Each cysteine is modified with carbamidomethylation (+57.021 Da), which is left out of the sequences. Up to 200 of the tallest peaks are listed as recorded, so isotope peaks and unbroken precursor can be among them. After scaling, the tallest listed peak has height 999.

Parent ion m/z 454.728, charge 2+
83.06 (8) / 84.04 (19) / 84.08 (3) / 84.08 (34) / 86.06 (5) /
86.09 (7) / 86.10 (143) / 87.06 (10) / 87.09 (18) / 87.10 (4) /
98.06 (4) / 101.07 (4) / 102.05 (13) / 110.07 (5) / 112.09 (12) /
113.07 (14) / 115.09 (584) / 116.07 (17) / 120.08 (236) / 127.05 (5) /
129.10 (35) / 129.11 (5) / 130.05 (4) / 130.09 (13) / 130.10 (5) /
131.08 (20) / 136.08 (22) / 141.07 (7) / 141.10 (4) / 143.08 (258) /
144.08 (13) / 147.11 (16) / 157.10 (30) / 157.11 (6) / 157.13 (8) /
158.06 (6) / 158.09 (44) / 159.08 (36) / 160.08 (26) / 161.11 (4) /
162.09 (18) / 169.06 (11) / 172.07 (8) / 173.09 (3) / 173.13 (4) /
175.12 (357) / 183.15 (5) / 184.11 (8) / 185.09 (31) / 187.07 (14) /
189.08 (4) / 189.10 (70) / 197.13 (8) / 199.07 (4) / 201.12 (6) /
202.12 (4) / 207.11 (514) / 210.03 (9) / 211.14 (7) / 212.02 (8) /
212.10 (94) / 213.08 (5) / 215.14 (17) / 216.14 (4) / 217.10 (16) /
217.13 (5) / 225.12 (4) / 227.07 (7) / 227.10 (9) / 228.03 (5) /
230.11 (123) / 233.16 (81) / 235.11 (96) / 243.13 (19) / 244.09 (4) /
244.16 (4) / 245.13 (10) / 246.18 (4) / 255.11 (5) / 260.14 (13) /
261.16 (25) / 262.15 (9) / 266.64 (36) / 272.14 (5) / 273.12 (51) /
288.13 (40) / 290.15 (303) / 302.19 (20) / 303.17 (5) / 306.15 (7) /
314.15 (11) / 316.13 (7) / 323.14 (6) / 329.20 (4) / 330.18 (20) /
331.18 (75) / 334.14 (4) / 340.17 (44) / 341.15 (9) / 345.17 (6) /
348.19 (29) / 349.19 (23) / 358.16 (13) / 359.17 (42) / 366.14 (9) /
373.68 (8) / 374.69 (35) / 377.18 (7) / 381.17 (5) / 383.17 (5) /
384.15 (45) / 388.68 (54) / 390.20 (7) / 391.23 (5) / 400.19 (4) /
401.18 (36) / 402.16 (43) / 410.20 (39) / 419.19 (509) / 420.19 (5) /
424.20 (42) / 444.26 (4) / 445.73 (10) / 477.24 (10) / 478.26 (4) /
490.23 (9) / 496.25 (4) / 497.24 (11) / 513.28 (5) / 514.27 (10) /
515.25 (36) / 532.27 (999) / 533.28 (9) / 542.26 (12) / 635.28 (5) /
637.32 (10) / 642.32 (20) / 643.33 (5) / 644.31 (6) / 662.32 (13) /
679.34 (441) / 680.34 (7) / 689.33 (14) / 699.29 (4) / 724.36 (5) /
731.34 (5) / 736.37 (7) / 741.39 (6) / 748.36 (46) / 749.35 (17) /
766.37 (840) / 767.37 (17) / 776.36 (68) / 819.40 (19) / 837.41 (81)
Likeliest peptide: AASFIEDR
ID confidence: very strong
Modified residues: none
Theoretical neutral mass: 907.4399 Da
Explained intensity: 84%
Backbone bonds with an ion: 7 of 7
Source protein: K(+) efflux antiporter 3 (KIW84_072687, A0A9D4VLY1)
Location: 497-504
Precursor neutral mass: 907.441 Da
Peak identities: y4+ (532.27) | y6+ (766.37) | a2+ (115.09) | internal-SF-CO (207.11) | y3+ (419.19) | y5+ (679.34) | y1+ (175.12) | y2+ (290.15) | b2+ (143.08) | imm(F) (120.08) | imm(L/I) (86.10) | b3+ (230.11) | internal-SF (235.11) | b3-H2O+ (212.10) | y7+ (837.41) | internal-FI-CO (233.16) | y2-NH3+ (273.12) | y6-H2O+ (748.36) | y5++ (340.17) | y1-NH3+ (158.09) | y3-NH3+ (402.16) | b4-H2O+ (359.17) | internal-ASF-H2O (288.13) | y7-H2O++ (410.20) | y4-NH3+ (515.25) | y4++ (266.64) | y3-H2O+ (401.18) | internal-AS (159.08) | y6-H2O++ (374.69) | internal-SFI (348.19) | internal-FI (261.16) | internal-AS-CO (131.08) | internal-SFI-H2O (330.18) | imm(E-H2O) (84.04) | internal-IE (243.13) | y7-H2O+ (819.40) | y6+ iso1 (767.37) | internal-IE-CO (215.14) | y6-NH3+ (749.35) | internal-SF-H2O (217.10) | imm(E) (102.05) | internal-IED (358.16) | y5-NH3+ (662.32) | imm(R-NH3) (112.09) | internal-SFIE (477.24) | y4+ iso1 (533.28) | y5+ iso1 (680.34) | internal-FIE (390.20) | internal-ASF (306.15) | internal-AS-H2O (141.07) | y1-H2O+ (157.11) | y3+ iso1 (420.19) | imm(R) (129.11) | y2-H2O+ (272.14) | internal-IE-H2O (225.12) | a3+ (202.12) | imm(L/I) iso1 (87.10)

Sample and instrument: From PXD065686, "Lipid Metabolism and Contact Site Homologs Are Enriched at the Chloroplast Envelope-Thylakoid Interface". The biological source of the sample is Lathyrus oleraceus. The sample: material: chloroplast membrane fraction; extract: sucrose gradient membrane fraction, in-gel tryptic digest. Proteins were cut into peptides with trypsin. Data acquired on Orbitrap Eclipse.